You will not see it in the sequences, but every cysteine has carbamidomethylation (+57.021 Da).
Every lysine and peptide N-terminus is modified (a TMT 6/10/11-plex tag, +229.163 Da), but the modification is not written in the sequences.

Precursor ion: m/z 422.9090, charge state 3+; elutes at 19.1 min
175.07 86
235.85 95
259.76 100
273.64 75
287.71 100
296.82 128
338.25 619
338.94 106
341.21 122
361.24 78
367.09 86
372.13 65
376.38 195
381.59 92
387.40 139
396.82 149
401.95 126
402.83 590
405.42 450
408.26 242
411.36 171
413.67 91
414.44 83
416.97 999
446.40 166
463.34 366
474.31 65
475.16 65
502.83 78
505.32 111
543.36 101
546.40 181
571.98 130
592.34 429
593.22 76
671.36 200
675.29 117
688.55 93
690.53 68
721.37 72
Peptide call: M(ox)SQEAVK
Estimated confidence: confident
Other contenders: nothing close
Modifications: oxidation on M1; Chemical formula: C48[13C]8H97N11[15N]2O17S; Calculated monoisotopic mass: 1265.7055 Da; Precursor mass error: -0.3 ppm; Cleavages seen: 4 of 6
Annotated peaks: 273.64 y3 2+ | 338.25 y4 2+ | 361.24 b4 2+ | 376.38 y1 | 396.82 b5 2+ | 416.97 parent-H2O 3+ | 475.16 y2 | 546.40 y3 | 592.34 b3 | 593.22 b3 iso1 | 675.29 y4 | 721.37 b4

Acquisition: The sample comes from Mus musculus. Proteolysis was carried out with trypsin. MS/MS fragmentation: CID. Low-resolution MS/MS; allow 0.5 m/z on fragment masses.